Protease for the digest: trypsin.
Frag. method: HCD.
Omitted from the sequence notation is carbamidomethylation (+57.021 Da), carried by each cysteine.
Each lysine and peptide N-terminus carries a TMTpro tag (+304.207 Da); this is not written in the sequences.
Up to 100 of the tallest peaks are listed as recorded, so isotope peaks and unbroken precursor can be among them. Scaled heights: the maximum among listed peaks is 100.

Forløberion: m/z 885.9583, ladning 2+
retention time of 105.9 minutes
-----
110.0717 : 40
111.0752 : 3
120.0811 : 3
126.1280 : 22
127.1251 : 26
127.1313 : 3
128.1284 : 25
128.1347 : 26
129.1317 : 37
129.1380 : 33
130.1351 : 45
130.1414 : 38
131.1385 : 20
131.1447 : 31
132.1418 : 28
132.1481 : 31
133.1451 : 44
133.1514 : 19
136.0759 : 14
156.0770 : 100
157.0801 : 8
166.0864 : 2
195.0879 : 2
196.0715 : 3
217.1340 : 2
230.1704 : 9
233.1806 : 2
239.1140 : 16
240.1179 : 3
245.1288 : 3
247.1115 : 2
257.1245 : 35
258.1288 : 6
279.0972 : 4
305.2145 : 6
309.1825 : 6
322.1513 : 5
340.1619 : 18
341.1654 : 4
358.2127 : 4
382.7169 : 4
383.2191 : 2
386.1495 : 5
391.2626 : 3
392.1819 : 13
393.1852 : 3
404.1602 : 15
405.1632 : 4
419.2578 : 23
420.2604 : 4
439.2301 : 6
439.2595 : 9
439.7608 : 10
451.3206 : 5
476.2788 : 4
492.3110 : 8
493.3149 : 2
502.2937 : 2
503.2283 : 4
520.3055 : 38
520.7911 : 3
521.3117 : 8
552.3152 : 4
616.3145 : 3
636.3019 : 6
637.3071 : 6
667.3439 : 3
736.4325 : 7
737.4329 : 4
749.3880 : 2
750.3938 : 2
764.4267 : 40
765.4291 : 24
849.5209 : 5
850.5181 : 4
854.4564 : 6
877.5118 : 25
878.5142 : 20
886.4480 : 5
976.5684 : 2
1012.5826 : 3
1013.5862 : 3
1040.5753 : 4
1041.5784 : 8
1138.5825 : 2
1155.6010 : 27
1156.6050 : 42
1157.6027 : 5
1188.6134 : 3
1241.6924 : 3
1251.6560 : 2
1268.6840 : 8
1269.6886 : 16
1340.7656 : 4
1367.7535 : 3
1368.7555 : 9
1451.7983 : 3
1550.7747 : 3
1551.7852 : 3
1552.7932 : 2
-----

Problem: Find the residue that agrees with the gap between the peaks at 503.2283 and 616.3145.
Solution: It works out to 113.0862, which fits leucine or isoleucine (L/I) (residue mass 113.0841).

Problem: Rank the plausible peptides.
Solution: NTPFLYDLVM(ox)TH
Probability: 99%
Not ruled out: none in contention

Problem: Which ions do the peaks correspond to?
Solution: 110.0717 H immonium; 111.0752 H immonium isotope; 120.0811 F immonium; 126.1280 reporter ion; 127.1251 reporter ion; 127.1313 reporter ion; 128.1284 reporter ion; 128.1347 reporter ion; 129.1317 reporter ion; 129.1380 reporter ion; 130.1351 reporter ion; 130.1414 reporter ion; 131.1385 reporter ion; 131.1447 reporter ion; 132.1418 reporter ion; 132.1481 reporter ion; 133.1451 reporter ion; 133.1514 reporter ion; 136.0759 Y immonium; 156.0770 y1; 157.0801 y1 isotope; 217.1340 internal PF-CO; 239.1140 y2-H2O; 240.1179 y2-H2O isotope; 245.1288 internal PF; 247.1115 internal VM(ox); 257.1245 y2; 258.1288 y2 isotope; 279.0972 internal YD; 305.2145 whole tag; 340.1619 y3-CH4SO; 341.1654 y3-CH4SO isotope; 358.2127 internal PFL; 386.1495 y3-H2O; 391.2626 a1; 392.1819 internal LYD; 393.1852 internal LYD isotope; 404.1602 y3; 405.1632 y3 isotope; 419.2578 b1; 420.2604 b1 isotope; 439.2301 y4-CH4SO; 492.3110 a2; 493.3149 a2 isotope; 502.2937 b2-H2O; 503.2283 y4; 520.3055 b2; 521.3117 b2 isotope; 552.3152 y5-CH4SO; 616.3145 y5; 636.3019 internal PFLYD; 667.3439 y6-CH4SO; 736.4325 a4; 737.4329 a4 isotope; 749.3880 internal PFLYDL; 764.4267 b4; 765.4291 b4 isotope; 849.5209 a5; 850.5181 a5 isotope; 877.5118 b5; 878.5142 b5 isotope; 1012.5826 a6; 1013.5862 a6 isotope; 1040.5753 b6; 1138.5825 b7-NH3; 1155.6010 b7; 1251.6560 b8-NH3; 1268.6840 b8; 1367.7535 b9